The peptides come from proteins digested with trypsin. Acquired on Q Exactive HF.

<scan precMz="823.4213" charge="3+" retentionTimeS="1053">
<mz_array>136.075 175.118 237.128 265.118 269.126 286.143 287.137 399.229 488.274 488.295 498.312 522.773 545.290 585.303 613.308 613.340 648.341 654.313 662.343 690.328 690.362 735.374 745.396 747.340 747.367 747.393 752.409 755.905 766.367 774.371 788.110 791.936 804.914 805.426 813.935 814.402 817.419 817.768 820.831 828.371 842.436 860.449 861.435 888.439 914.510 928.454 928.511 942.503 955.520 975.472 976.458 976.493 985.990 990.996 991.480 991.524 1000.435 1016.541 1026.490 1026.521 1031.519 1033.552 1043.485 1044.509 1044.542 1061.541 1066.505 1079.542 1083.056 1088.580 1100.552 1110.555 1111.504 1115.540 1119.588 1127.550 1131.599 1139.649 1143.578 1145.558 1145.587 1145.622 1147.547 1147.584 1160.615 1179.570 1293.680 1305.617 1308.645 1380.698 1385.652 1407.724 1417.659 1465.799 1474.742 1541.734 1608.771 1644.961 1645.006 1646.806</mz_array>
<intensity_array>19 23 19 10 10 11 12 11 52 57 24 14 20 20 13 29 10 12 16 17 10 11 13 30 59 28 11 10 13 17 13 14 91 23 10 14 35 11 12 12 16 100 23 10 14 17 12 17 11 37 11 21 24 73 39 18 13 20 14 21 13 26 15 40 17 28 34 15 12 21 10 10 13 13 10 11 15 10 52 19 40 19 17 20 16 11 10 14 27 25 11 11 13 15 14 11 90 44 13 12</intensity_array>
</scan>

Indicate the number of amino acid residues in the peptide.
Residues: 21.

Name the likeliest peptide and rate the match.
#1 LLRDDRYEVYGLDIGSDAIER, high, 99%

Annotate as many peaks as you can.
136.075 → Imm-Y
175.118 → y1
286.143 → internal GLD
287.137 → y2-NH3
399.229 → y3-H2O
488.274 → y4
498.312 → b4
585.303 → y5-H2O
613.340 → b5
662.343 → b10^2
690.328 → y6
747.367 → y7
747.393 → b12^2
752.409 → b6-NH3
804.914 → b13^2
817.419 → parent-H2O^3
842.436 → y8-H2O
860.449 → y8
861.435 → b14^2
928.454 → y16^2
975.472 → y9
985.990 → y17^2
990.996 → b17^2
1026.490 → b18^2
1033.552 → a8
1043.485 → y18^2
1044.509 → b8-NH3
1061.541 → b8
1083.056 → b19^2
1088.580 → y10
1127.550 → y11-H2O
1143.578 → b9-NH3
1145.587 → y11
1147.584 → b20^2
1160.615 → b9
1308.645 → y12
1380.698 → b11
1407.724 → y13
1608.771 → b13

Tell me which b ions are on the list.
b4, b5, b8, b9, b10, b11, b12, b13, b14, b17, b18, b19 and b20.

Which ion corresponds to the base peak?
m/z 860.449 = y8; the last 8 residues (IGSDAIER), charge 1+.